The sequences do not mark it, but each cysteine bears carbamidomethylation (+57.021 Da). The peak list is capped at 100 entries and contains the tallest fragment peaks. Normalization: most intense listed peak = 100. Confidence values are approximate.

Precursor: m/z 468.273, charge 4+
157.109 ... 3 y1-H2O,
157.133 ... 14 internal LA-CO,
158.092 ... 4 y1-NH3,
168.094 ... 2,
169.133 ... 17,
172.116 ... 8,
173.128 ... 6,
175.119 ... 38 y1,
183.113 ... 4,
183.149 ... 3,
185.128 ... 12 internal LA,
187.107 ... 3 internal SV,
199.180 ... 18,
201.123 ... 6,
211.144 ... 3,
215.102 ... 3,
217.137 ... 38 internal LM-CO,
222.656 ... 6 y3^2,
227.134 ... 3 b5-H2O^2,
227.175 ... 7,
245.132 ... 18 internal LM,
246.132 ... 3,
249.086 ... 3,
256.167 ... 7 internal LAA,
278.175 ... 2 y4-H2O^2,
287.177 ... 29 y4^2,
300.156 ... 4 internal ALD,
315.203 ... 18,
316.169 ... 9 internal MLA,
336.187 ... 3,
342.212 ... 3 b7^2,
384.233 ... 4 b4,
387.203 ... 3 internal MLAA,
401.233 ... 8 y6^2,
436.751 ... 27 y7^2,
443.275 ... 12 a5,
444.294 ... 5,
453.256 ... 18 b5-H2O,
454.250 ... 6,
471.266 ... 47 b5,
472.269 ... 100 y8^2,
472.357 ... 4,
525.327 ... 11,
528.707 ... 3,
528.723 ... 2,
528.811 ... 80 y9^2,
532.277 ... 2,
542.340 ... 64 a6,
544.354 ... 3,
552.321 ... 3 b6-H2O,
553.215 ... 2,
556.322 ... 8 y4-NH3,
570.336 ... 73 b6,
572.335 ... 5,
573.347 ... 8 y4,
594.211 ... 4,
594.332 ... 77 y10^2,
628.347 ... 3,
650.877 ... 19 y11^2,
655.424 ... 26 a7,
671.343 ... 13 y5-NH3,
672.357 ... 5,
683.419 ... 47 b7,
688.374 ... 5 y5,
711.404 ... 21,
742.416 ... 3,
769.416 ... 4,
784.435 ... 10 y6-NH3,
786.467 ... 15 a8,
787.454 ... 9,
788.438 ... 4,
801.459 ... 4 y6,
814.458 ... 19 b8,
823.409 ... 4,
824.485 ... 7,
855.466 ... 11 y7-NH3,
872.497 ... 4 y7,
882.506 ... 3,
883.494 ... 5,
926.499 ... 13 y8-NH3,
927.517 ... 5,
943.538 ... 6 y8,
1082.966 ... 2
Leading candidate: RGIGSVLMLAALDELRR
Chance of being right: 99%
Mods: none; Chemical formula: C80H144N26O23S; Intensity explained: 80%; Source protein: GCN5-related N-acetyltransferase (Rmet_4740, Q1LE24); Protein's organism: Cupriavidus metallidurans; Precursor neutral mass: 1869.063 Da

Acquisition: Sample species: Cupriavidus metallidurans CH34. Sample conditions: medium: Tris-buffered mineral salt medium with sodium gluconate. Digestion of the proteins employed trypsin. Acquired on Orbitrap Exploris 480 with HCD.